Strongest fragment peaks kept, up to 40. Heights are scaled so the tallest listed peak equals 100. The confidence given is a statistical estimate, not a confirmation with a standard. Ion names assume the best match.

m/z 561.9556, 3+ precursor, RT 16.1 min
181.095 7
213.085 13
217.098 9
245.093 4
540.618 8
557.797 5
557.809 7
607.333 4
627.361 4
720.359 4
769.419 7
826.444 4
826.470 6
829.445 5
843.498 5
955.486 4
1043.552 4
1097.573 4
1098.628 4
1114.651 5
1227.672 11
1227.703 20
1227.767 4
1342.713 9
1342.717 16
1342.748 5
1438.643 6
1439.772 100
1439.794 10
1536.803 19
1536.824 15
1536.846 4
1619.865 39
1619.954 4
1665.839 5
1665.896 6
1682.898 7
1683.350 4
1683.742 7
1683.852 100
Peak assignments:
y9	1043.552
y10^2 +A	557.797
y11 +I	1227.672
y12 +D	1342.713
y13 +P	1439.772
b2 +M[+15.9949]P	245.093
b14	1536.803
y5-NH3	627.361
y7-NH3	826.444
y8-NH3	955.486
y10-NH3	1097.573
b2-CH4SO	181.095
a2	217.098
prec-CH4SO^3	540.618
ID: M[+15.9949]PPDIAAEAQALRRE, 90%
Elemental formula: C70H118N22O24S
Monoisotopic mass: 1682.8410 Da
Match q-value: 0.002
Protein match: E3 ubiquitin-protein ligase HUWE1 (HUWE1, Q7Z6Z7)
Organism: Homo sapiens
Order not fixed by the main ion series: M1-P2, A7-R14

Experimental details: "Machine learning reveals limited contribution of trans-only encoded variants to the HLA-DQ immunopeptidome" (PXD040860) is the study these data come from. Source species: Homo sapiens. The sample: run type: fraction series; strain: IHW09090; material: HLA-homozygous B lymphoblastoid cells; medium: RPMI with 15% fetal bovine serum and sodium pyruvate; extract: HLA-DQ-bound peptides (SPVL3 antibody affinity eluate); fraction: RP-HPLC fraction 21. Digestion protocol: none (no protease). Spectra from TripleTOF 5600.